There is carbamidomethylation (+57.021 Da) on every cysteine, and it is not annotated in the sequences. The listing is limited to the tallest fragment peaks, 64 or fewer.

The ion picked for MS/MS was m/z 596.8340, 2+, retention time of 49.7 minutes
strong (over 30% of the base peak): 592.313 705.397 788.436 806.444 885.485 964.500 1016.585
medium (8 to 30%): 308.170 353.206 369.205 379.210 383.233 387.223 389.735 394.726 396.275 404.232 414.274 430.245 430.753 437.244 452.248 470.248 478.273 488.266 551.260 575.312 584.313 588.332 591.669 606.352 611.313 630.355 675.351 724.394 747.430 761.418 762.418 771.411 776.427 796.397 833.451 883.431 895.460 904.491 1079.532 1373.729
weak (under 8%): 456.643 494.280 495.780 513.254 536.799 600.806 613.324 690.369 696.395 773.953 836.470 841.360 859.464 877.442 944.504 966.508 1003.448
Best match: GLHAVNITPIAS - very high, 99%
Elemental formula: C53H89N15O16
Mass error: -6.5 ppm
Matched intensity: 52%
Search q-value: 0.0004
Stretches of unproven order: G1-H3, A11-S12
Peak labels:
308.170  b3
353.206  b7++
369.205  y4-H2O
379.210  b4
387.223  y4
394.726  b8-H2O++
452.248  b9++
470.248  y5-H2O
478.273  b5
488.266  y5
588.332  precursor-NH3++
592.313  b6
705.397  b7
788.436  b8-H2O
806.444  b8
885.485  b9-H2O
1016.585  b10

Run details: Digestion protease: trypsin. Note that the instrument was timsTOF Pro.